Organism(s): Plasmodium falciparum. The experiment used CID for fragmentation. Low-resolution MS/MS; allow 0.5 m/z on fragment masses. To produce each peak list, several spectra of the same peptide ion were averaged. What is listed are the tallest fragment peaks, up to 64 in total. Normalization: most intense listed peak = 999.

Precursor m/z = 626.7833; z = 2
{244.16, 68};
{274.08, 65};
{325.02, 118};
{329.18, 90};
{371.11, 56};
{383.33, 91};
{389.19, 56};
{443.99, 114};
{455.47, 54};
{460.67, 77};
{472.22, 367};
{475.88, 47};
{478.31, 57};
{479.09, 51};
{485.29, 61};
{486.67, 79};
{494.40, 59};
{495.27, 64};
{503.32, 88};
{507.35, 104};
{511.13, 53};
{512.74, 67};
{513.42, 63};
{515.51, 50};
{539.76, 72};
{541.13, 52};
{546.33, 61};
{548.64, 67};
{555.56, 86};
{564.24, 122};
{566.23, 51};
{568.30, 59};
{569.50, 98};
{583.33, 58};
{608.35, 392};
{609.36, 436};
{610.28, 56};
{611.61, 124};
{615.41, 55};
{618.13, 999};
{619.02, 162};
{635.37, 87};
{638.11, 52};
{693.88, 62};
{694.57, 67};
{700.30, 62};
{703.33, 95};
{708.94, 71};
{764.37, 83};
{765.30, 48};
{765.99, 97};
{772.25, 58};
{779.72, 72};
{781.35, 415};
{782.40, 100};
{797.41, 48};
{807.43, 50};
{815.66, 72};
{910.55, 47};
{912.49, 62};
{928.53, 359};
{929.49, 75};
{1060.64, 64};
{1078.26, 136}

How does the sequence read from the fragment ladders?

The precursor is at m/z 626.7833, its charge is 2+, and its neutral mass is 1251.552 Da.

The y series goes from the C-terminus, and its starting value is water plus a proton (19.018):
y2 274.08: +255.06 = maybe R + V; order not shown
y3 389.19: +115.11 = D
y4 503.32: +114.13 = N
y6 781.35: +278.03 = maybe D + Y, or F + M, or M + M(+15.99); order not shown
y7 928.53: +147.18 = F
MH+ exceeds the last y ion by 324.03, corresponding to an unassigned stretch

For the b series, read from the N-terminus and start from a proton (1.007):
b? 325.02: +324.01 = an unassigned stretch
b? 472.22: +147.20 = F
b? 635.37: +163.15 = Y
b? 1078.26: +442.89 = an unassigned stretch
Delta (MH+ - H2O - last b): 156.29 = R

Joining the ladders at b 635.37 and y 503.32: 114.88 = D
Joining the ladders at b 1078.26 and y 274.08: 98.77 = V

Putting the steps together: {324.01}FYDNDVR. This is not a full sequence.

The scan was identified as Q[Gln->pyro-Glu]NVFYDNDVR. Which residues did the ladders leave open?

324.01 = Q[Gln->pyro-Glu]NV (calculated 324.143)
The peptide's calculated mass is 1251.552 Da.

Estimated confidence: 0.99
Fragment matches: 274.08 y2 | 389.19 y3 | 503.32 y4 | 781.35 y6 | 928.53 y7 | 325.02 b3 | 472.22 b4 | 635.37 b5 | 1078.26 b9 | 371.11 y3-H2O | 485.29 y4-H2O | 764.37 y6-NH3 | 910.55 y7-H2O | 765.30 y6-NH3+i | 782.40 y6+i | 929.49 y7+i